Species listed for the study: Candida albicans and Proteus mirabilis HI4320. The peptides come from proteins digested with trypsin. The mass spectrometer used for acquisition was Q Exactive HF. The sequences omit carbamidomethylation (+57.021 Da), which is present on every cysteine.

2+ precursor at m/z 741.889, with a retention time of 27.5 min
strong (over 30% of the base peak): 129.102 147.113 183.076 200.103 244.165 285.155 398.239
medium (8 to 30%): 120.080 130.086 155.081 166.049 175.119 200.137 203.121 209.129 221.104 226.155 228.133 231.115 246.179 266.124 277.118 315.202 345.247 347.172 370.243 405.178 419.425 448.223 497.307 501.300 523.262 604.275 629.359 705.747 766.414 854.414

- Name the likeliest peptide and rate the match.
  AQFEQIHQSVAPK (very high, 99%)

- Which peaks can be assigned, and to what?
  147.113 (y1), 244.165 (y2), 315.202 (y3), 501.300 (y5), 629.359 (y6), 766.414 (y7), 200.103 (b2), 347.172 (b3), 604.275 (b5), 854.414 (b7), 129.102 (y1-H2O), 130.086 (y1-NH3), 226.155 (y2-H2O), 183.076 (b2-NH3), 266.124 (int(HQ)), 277.118 (int(FE)), 405.178 (int(QFE)), 120.080 (imm(F))

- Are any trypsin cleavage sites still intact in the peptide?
  The peptide contains none.

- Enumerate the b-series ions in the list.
  b2, b3, b5 and b7.

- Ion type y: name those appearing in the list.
  y1, y2, y3, y5, y6 and y7.

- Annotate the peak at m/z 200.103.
  The signal at m/z 200.103 corresponds to b2, namely the first 2 residues (AQ), charge 1+.